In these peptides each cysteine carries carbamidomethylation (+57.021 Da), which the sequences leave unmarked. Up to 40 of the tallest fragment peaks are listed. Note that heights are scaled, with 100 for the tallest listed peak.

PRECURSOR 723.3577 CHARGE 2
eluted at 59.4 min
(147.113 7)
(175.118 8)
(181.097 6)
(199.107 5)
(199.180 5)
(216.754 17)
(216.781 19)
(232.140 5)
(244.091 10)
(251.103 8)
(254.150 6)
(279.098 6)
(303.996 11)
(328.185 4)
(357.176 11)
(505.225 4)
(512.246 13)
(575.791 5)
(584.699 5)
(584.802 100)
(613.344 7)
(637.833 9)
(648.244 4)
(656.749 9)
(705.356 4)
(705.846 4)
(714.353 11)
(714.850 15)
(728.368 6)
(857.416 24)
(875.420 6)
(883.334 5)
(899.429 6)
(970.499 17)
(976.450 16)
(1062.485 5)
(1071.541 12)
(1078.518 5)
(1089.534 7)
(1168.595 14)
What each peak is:
m/z 147.113: y1
m/z 505.225: y4
m/z 875.420: y7
m/z 976.450: y8
m/z 1089.534: y9
m/z 244.091: b2
m/z 357.176: b3
m/z 857.416: y7-18
m/z 1071.541: y9-18
m/z 714.353: precursor-18^2
m/z 714.850: precursor-17^2
Candidate: QDLLTQELNDEK (confident)
Modifications: none
Precursor error: -2.6 ppm
Matched intensity: 28%
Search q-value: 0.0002
Order taken from the database: Q1-D2, Q6-L8, N9-E11

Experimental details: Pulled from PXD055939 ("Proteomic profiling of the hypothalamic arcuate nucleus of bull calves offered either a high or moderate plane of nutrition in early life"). Derived from Bos taurus. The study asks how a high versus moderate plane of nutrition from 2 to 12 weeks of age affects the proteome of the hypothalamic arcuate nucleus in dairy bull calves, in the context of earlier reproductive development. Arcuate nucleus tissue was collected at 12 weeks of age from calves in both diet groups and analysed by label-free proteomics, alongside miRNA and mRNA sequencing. Experimental condition: material: hypothalamic arcuate nucleus. The digesting enzyme was trypsin. Spectra from Q Exactive HF, fragmentation method HCD.